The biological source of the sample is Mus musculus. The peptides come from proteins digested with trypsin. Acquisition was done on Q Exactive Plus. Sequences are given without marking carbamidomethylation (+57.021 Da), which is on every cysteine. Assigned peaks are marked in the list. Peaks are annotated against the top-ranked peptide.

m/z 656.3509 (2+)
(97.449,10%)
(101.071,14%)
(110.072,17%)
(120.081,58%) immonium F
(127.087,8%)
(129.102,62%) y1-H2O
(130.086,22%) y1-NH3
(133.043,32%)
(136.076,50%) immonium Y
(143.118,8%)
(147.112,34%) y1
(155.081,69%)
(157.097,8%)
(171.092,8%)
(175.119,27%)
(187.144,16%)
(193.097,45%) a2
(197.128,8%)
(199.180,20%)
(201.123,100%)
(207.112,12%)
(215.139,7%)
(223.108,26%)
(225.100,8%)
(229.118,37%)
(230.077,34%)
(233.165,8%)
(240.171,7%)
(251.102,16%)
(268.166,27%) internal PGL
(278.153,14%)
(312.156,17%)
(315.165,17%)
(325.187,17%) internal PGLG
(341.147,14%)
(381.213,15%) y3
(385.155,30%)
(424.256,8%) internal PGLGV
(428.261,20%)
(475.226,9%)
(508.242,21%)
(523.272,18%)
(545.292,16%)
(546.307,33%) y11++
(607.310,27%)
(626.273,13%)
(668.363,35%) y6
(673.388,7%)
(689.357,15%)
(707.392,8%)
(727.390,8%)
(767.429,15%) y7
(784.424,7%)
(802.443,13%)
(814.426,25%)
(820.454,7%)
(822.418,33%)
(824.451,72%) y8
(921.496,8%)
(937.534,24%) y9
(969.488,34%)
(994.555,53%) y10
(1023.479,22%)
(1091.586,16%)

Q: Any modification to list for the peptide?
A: Nope.

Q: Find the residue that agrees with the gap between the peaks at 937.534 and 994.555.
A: It works out to 57.021, which fits glycine (G) (residue mass 57.021).

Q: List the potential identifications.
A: GYPGLGVSSLSFK
Estimated confidence: high, 99%
Other candidates: none close

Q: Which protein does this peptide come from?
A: tRNA (34-2'-O)-methyltransferase regulator WDR6 (Wdr6, Q99ME2), residues 331 to 343.